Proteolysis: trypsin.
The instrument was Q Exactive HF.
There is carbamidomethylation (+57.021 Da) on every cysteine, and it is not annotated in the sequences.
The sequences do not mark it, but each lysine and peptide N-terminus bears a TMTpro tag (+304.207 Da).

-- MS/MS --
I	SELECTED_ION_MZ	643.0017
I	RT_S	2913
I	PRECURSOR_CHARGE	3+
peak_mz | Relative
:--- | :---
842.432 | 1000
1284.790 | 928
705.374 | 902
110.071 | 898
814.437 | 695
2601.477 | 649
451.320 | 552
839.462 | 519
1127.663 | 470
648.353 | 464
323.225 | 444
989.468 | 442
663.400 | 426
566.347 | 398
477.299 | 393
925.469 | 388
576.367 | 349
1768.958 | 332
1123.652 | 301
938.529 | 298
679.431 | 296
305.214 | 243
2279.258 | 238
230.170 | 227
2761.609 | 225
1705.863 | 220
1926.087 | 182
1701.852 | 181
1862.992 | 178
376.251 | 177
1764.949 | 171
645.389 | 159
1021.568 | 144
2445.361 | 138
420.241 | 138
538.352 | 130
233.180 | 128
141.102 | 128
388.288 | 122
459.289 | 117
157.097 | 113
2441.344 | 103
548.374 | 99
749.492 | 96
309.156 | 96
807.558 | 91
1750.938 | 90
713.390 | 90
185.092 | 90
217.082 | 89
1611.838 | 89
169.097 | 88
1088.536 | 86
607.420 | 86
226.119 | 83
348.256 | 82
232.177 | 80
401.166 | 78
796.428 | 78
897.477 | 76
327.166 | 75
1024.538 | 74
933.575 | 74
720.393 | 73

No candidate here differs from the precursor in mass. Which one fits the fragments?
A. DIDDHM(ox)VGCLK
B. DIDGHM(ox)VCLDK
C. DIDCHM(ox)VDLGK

Candidate B.

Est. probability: 99%
Peak annotations: 842.432: b(5) | 705.374: b(4) | 110.071: imm H | 814.437: a(5) | 451.320: y(1) | 839.462: y(4) | 648.353: b(3) | 989.468: b(6) | 566.347: y(2) | 925.469: b(6)-CH4SO | 938.529: y(5) | 679.431: y(3) | 305.214: whole tag | 1021.568: y(6)-CH4SO | 420.241: b(1) | 1088.536: b(7) | 1024.538: b(7)-CH4SO